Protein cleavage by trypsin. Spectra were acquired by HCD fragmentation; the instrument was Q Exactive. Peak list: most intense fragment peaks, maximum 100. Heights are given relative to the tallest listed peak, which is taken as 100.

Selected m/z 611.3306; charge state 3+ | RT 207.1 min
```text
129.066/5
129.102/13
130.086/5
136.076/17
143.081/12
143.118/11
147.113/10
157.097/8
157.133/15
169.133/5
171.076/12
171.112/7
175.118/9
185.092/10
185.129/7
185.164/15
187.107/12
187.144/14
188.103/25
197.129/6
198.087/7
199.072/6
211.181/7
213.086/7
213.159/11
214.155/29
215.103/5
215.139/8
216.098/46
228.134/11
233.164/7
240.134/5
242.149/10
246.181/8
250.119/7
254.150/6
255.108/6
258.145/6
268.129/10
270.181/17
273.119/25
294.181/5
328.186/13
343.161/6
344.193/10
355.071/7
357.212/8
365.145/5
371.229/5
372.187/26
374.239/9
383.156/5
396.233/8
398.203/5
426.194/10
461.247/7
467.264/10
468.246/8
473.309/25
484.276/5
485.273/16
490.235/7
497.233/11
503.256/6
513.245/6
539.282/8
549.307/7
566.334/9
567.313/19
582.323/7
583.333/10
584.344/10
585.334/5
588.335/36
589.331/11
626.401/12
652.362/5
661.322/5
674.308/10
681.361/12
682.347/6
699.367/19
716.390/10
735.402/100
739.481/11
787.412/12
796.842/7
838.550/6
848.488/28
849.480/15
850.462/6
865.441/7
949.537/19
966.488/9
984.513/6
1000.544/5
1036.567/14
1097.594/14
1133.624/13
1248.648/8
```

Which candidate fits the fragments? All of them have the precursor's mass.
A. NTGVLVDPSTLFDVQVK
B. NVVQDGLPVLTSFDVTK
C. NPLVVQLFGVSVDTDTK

A

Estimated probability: 99%
Peaks accounted for:
y(1)-H2O+	129.102
y(1)-NH3+	130.086
y(1)+	147.113
internal GV	157.097
internal PS	185.092
internal VL-CO	185.164
internal VD-CO	187.107
internal TL-CO	187.144
a(2)+	188.103
internal TL-H2O	197.129
b(2)-H2O+	198.087
b(2)-NH3+	199.072
internal DP	213.086
internal VL	213.159
internal VD	215.103
internal TL	215.139
b(2)+	216.098
internal VQ	228.134
internal TGV-H2O	240.134
y(2)+	246.181
b(3)-H2O+	255.108
internal TGV	258.145
internal GVL	270.181
b(3)+	273.119
internal LVD	328.186
internal DVQ	343.161
a(4)+	344.193
y(3)-NH3+	357.212
internal TGVL	371.229
b(4)+	372.187
y(3)+	374.239
b(5)-H2O+	467.264
b(5)-NH3+	468.246
y(4)+	473.309
b(5)+	485.273
b(6)-H2O+	566.334
y(10)++	567.313
b(6)+	584.344
y(5)+	588.335
internal PSTLFD	661.322
b(7)-H2O+	681.361
b(7)-NH3+	682.347
b(7)+	699.367
y(6)+	735.402
y(7)+	848.488
y(16)-H2O++	850.462
b(9)-H2O+	865.441
y(8)+	949.537
b(10)-H2O+	966.488
y(9)+	1036.567
y(10)+	1133.624
y(11)+	1248.648